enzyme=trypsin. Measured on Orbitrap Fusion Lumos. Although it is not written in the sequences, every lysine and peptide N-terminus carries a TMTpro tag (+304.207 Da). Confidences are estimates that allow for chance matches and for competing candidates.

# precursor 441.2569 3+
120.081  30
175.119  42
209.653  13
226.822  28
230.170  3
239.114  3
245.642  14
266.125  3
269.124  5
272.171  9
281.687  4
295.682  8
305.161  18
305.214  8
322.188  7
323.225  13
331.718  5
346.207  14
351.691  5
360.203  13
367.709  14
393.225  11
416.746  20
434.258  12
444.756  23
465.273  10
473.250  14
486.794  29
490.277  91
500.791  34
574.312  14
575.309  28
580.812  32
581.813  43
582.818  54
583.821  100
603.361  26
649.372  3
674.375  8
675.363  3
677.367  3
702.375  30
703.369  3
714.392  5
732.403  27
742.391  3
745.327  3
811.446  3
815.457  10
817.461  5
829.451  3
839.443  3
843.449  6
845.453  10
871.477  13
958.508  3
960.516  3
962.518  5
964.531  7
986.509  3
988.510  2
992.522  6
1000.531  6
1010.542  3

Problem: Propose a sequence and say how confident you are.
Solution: ERELPAFR
P(correct): 0.99

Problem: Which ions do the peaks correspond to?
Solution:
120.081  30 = imm F
175.119  42 = y1
209.653  13 = none
226.822  28 = none
230.170  3 = none
239.114  3 = none
245.642  14 = y4 2+
266.125  3 = none
269.124  5 = none
272.171  9 = none
281.687  4 = none
295.682  8 = b2 2+
305.161  18 = y2-NH3
305.214  8 = intact tag
322.188  7 = y2
323.225  13 = none
331.718  5 = none
346.207  14 = none
351.691  5 = b3-NH3 2+
360.203  13 = b3 2+
367.709  14 = none
393.225  11 = y3
416.746  20 = b4 2+
434.258  12 = b1
444.756  23 = y7 2+
465.273  10 = b5 2+
473.250  14 = y4-NH3
486.794  29 = none
490.277  91 = y4
500.791  34 = b6 2+
574.312  14 = none
575.309  28 = none
580.812  32 = none
581.813  43 = none
582.818  54 = none
583.821  100 = none
603.361  26 = y5
649.372  3 = none
674.375  8 = none
675.363  3 = none
677.367  3 = none
702.375  30 = b3-NH3
703.369  3 = none
714.392  5 = y6-H2O
732.403  27 = y6
742.391  3 = none
745.327  3 = none
811.446  3 = none
815.457  10 = b4-NH3
817.461  5 = none
829.451  3 = none
839.443  3 = none
843.449  6 = none
845.453  10 = none
871.477  13 = y7-NH3
958.508  3 = none
960.516  3 = none
962.518  5 = none
964.531  7 = none
986.509  3 = none
988.510  2 = none
992.522  6 = none
1000.531  6 = none
1010.542  3 = none

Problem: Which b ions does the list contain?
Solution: b1, b2, b3, b4, b5 and b6.